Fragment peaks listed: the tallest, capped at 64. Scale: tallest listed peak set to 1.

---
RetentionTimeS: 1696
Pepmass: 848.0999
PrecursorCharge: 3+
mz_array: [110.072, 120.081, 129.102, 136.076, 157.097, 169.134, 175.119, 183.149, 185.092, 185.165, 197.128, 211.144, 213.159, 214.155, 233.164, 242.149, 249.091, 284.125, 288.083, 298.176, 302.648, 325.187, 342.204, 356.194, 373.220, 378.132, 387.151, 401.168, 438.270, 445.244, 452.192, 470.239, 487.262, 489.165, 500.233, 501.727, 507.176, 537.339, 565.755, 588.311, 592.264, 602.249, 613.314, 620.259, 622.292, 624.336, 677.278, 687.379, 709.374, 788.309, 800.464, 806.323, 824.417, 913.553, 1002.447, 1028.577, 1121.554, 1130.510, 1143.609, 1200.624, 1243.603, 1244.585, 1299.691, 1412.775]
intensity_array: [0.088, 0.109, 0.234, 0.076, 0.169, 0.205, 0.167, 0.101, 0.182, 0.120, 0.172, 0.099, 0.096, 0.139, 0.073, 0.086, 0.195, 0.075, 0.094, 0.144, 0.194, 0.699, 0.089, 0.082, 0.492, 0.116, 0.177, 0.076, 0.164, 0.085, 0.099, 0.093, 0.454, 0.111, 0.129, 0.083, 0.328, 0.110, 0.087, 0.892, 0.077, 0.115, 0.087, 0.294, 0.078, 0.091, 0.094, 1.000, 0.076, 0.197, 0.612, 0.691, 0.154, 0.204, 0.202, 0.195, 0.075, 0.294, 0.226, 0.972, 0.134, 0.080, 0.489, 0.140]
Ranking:
1. M[+15.9949]TEEIGEPVQIVGDDLLVTNPTR 0.99
Formula: C108H180N28O40S
Error: +5.8 ppm
Explained intensity: 84%
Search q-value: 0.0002
Protein's organism: Brachypodium distachyon
Neutral mass: 2541.278 Da
Annotated peaks:
y1 175.119
y3 373.220
y4 487.262
y5 588.311
y6 687.379
y7 800.464
y8 913.553
y9 1028.577
y10 1143.609
y11 1200.624
y12 1299.691
y13 1412.775
b2 249.091
b3 378.132
b4 507.176
b5 620.259
b6 677.278
b7 806.323
b9 1002.447
b10 1130.510
y3-NH3 356.194
y4-NH3 470.239
b2-CH4SO 185.092
b4-H2O 489.165
b5-H2O 602.249
b7-H2O 788.309
a5 592.264
internal VG-CO 129.102
internal VG 157.097
internal PV-CO 169.134
internal IV-CO 185.165
internal PV 197.128
internal IV 213.159
internal QI-CO 214.155
internal QI 242.149
internal GEP 284.125
internal GDD 288.083
internal PVQ 325.187
internal DLL 342.204
internal VGDD 387.151
internal GDDL 401.168
internal PVQI 438.270
internal PVQIV 537.339

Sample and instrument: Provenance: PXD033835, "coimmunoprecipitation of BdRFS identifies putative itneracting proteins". The sample was taken from Brachypodium distachyon. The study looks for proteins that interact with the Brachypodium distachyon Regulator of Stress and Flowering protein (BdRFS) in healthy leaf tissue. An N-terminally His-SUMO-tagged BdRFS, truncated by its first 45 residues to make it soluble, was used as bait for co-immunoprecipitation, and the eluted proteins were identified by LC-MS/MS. Experimental condition: material: leaf; health: healthy; extract: co-immunoprecipitation eluate, in-gel trypsin digest. The digesting enzyme was trypsin. The fragmentation method was HCD, and the measurements were made on Q Exactive HF.